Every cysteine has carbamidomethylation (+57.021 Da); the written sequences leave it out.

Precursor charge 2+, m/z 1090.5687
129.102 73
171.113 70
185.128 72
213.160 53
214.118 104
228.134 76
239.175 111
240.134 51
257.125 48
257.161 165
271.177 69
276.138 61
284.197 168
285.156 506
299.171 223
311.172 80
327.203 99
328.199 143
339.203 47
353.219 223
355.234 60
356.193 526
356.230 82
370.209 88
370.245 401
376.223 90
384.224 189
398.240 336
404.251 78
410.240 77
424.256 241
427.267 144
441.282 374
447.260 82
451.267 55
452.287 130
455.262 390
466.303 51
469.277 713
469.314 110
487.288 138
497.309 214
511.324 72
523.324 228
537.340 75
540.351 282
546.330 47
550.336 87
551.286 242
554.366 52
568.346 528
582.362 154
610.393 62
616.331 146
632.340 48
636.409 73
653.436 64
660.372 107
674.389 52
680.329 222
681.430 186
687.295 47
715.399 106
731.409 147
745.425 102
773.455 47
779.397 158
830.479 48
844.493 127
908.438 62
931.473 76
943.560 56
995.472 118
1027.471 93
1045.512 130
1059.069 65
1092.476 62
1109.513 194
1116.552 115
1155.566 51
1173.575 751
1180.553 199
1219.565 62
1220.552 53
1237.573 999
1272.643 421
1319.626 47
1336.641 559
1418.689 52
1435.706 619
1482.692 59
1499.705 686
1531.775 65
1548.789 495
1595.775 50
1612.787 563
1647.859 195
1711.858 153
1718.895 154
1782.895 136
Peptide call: LAGGVAVLYVGANSEVEM[+15.9949]KEK - 0.99
Calculated mass: 2179.1195 Da
Backbone bonds with an ion: 16 of 20
Measured neutral mass: 2179.123 Da
Residues whose order the peaks leave open: L1-A2, K19-K21
Annotation:
129.102: y1-H2O
185.128: b2
214.118: int GGV
228.134: int GVA
271.177: a4
284.197: int AVL
285.156: int AGGV
299.171: b4
327.203: int GVAV
370.245: a5
376.223: int VLY
398.240: b5
404.251: y3
441.282: a6
447.260: int AVLY
451.267: b6-H2O
469.277: b6
487.288: y4-CH4SO
540.351: a7
550.336: b7-H2O
551.286: y4
568.346: b7
616.331: y5-CH4SO
653.436: a8
680.329: y5
681.430: b8
715.399: y6-CH4SO
779.397: y6
844.493: b9
908.438: y7
931.473: y8-CH4SO
943.560: b10
995.472: y8
1045.512: y9-CH4SO
1109.513: y9
1116.552: y10-CH4SO
1173.575: y11-CH4SO
1180.553: y10
1219.565: y11-H2O
1220.552: y11-NH3
1237.573: y11
1272.643: y12-CH4SO
1319.626: y12-NH3
1336.641: y12
1435.706: y13-CH4SO
1482.692: y13-NH3
1499.705: y13
1548.789: y14-CH4SO
1595.775: y14-NH3
1612.787: y14
1647.859: y15-CH4SO
1711.858: y15
1718.895: y16-CH4SO
1782.895: y16

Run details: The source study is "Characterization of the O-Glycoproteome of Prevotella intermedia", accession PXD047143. Sample source (organism): Prevotella intermedia ATCC 25611 = DSM 20706. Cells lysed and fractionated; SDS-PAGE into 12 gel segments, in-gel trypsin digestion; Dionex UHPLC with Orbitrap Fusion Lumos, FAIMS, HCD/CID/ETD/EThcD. The sample: strain: ATCC 25611. Proteolysis was carried out with trypsin. MS/MS acquired on Orbitrap Fusion Lumos.